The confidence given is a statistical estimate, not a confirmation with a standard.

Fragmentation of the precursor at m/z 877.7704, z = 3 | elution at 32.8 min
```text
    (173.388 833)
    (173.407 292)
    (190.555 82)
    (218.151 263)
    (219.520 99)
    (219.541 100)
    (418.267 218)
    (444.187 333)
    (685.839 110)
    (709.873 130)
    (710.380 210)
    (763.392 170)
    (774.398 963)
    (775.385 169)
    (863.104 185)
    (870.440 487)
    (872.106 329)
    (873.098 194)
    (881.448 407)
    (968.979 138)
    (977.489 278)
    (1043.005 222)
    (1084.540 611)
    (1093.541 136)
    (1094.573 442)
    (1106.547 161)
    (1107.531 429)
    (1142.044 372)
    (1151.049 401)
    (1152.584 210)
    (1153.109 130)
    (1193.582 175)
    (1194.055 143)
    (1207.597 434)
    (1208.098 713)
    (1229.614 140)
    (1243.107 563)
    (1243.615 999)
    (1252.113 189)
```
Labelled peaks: 218.151 is y2; 418.267 is y4; 1106.547 is y10; 709.873 is y13^2+; 774.398 is y14^2+; 881.448 is y16^2+; 1094.573 is y20^2+; 444.187 is b4; 870.440 is b8; 1084.540 is b10; 763.392 is b14^2+; 977.489 is b18^2+; 1043.005 is b19^2+; 1107.531 is b20^2+; 1151.049 is b21^2+; 1207.597 is b22^2+; 1243.107 is b23^2+; 1229.614 is y23-17^2+; 968.979 is b18-17^2+; 1142.044 is b21-18^2+; 872.106 is prec-17^3+; 710.380 is y13^2+ isotope; 1208.098 is b22^2+ isotope; 1243.615 is b23^2+ isotope
Candidate sequences: {"RGDDVIVDVDEGVRPETTMESLAK": "90%"}
Modified residues: none
Calculated mass: 2630.2858 Da
Explained intensity: 76%
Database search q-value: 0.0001
Protein's organism: Ferrimicrobium acidiphilum
Observed mass: 2630.289 Da
Order not fixed by the main ion series: R1-D4, V5-D8, V9-D10, G12-R14, P15-T18

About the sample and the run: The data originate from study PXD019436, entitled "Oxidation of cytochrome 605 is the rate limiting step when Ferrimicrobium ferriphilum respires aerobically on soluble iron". The sample originates from Ferrimicrobium acidiphilum DSM 19497. The sample: run type: fraction series; strain: DSM 19497; material: cells; fraction: basic reverse phase fraction 06. Proteolytic enzyme: trypsin. Run on Orbitrap Fusion, fragmented with HCD.